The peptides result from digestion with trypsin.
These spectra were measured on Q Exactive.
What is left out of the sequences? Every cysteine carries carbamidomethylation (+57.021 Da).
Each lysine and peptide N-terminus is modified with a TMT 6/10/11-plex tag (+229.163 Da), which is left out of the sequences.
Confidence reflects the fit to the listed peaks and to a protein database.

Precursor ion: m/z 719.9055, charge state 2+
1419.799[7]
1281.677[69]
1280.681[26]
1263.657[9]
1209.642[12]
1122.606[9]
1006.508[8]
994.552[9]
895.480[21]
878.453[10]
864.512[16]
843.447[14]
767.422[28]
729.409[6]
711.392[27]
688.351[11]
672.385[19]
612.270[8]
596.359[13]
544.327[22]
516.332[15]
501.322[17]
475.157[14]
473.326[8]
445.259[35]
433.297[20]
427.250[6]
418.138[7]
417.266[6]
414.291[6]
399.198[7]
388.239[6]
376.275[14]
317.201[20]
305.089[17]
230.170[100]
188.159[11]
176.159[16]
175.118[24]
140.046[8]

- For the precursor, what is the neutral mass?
  1437.796 Da = 2 × (m/z − 1.00728).

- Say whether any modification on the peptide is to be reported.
  No modification to report.

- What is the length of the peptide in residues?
  Peptide length = 9 residues.

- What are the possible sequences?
  SQVQGNYGK, probability 99%

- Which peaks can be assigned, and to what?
  whole tag = 230.17, b1 = 317.20, y1 = 376.28, VQGN internal = 399.20, a2 = 417.27, b2-H2O = 427.25, y2 = 433.30, b2 = 445.26, a3 = 516.33, b3 = 544.33, y3 = 596.36, b4 = 672.39, parent-NH3++ = 711.39, b5 = 729.41, y5 = 767.42, b6 = 843.45, y6-NH3 = 878.45, y6 = 895.48, y7 = 994.55, b7 = 1006.51, y8 = 1122.61

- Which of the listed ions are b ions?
  b1, b2, b3, b4, b5, b6 and b7.